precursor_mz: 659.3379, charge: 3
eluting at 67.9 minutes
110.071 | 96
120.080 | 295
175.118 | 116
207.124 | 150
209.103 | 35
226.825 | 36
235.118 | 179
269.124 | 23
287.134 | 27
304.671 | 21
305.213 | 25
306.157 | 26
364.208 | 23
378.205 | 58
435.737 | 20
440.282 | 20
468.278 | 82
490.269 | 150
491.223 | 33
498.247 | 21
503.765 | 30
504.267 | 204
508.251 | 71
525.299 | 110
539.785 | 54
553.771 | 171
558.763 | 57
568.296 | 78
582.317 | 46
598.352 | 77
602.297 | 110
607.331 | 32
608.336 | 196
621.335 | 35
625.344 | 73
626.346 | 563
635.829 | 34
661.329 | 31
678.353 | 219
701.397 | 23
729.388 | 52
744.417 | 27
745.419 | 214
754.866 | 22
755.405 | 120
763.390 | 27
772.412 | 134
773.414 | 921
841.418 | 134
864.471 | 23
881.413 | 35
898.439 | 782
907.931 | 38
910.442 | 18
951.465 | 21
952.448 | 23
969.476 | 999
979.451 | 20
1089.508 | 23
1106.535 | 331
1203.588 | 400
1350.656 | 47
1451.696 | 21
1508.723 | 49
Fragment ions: 110.071 -> immonium H | 120.080 -> immonium F | 175.118 -> y1 | 207.124 -> internal PH-CO | 209.103 -> internal HA | 235.118 -> internal PH | 287.134 -> y2-NH3 | 305.213 -> tag ion | 306.157 -> internal PHA | 440.282 -> a1 | 468.278 -> b1 | 491.223 -> y4-NH3 | 504.267 -> b6++ | 508.251 -> y4 | 525.299 -> b2 | 539.785 -> b7++ | 553.771 -> y10++ | 568.296 -> b8++ | 598.352 -> a3 | 602.297 -> y11++ | 608.336 -> b3-H2O | 621.335 -> y5 | 626.346 -> b3 | 661.329 -> y6-NH3 | 678.353 -> y6 | 745.419 -> a4 | 754.866 -> y14++ | 755.405 -> b4-H2O | 763.390 -> b12++ | 773.414 -> b4 | 841.418 -> y7 | 881.413 -> y8-NH3 | 898.439 -> y8 | 951.465 -> y9-H2O | 952.448 -> y9-NH3 | 969.476 -> y9 | 1089.508 -> y10-NH3 | 1106.535 -> y10 | 1203.588 -> y11 | 1350.656 -> y12 | 1451.696 -> y13 | 1508.723 -> y14
Matches: {"(tmtpro)-YGTFPHAGYGLGFER": "confident, 99%"}
Formula: C87[13C]7H131N21[15N]2O24 | Calculated mass: 1974.9913 Da | Mass error: +0.3 ppm | Intensity explained: 88% | Bonds covered: 13 of 14 | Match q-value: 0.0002 | Neutral mass: 1974.992 Da

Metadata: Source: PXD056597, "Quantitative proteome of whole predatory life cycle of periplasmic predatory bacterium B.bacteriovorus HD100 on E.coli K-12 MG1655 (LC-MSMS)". The sample derives from Bdellovibrio bacteriovorus HD100. The study measures the proteome of the predatory bacterium Bdellovibrio bacteriovorus HD100 across its whole predatory life cycle on Escherichia coli K-12 MG1655 prey, sampling from 15 min to 7 h after mixing, plus attack-phase predator and prey-only controls. Each biological replicate (five in total) was TMTpro 18-plex labelled with a pooled reference, then fractionated at high pH before LC-MS/MS. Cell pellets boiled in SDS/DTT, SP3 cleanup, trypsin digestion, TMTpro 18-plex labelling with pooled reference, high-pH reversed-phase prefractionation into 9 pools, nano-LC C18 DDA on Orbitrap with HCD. Sample conditions: strain: HD100 and K-12 MG1655; material: cell pellet; genotype: wild type; medium: Ca/HEPES buffer. Proteolysis: trypsin. The experiment used Orbitrap Fusion Lumos as its mass spectrometer.